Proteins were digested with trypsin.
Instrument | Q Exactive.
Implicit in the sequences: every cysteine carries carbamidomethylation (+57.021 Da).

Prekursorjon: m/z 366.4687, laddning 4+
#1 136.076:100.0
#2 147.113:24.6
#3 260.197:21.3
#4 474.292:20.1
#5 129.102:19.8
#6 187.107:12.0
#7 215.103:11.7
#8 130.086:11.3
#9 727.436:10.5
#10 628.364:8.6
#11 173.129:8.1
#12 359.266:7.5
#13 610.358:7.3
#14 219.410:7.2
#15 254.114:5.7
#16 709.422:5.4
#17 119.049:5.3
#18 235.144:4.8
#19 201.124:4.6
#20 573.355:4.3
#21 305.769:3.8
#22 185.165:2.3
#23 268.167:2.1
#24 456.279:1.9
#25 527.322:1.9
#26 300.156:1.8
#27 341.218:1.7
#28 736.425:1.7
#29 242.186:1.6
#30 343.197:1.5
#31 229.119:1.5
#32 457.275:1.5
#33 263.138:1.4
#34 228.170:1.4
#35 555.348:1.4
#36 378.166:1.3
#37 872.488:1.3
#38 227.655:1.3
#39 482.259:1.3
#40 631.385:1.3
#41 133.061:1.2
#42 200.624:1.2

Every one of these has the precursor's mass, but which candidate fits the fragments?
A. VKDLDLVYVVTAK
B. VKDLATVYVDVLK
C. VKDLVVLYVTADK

The peptide is VKDLATVYVDVLK (B). Totals of matched b and y ions: 4 for A, 12 for B and 5 for C.

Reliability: firm
Peak labels: 129.102 -> y1-H2O; 130.086 -> y1-NH3; 136.076 -> Y immonium; 147.113 -> y1; 173.129 -> internal TV-CO; 187.107 -> internal VD-CO; 201.124 -> internal TV; 215.103 -> internal VD; 228.170 -> b2; 229.119 -> internal DL; 235.144 -> internal VY-CO; 242.186 -> y2-H2O; 260.197 -> y2; 263.138 -> internal VY; 300.156 -> internal DLA; 343.197 -> b3; 359.266 -> y3; 378.166 -> internal YVD; 456.279 -> b4; 474.292 -> y4; 527.322 -> b5; 555.348 -> y5-H2O; 573.355 -> y5; 610.358 -> b6-H2O; 628.364 -> b6; 709.422 -> b7-H2O; 727.436 -> b7; 736.425 -> y6; 872.488 -> b8-H2O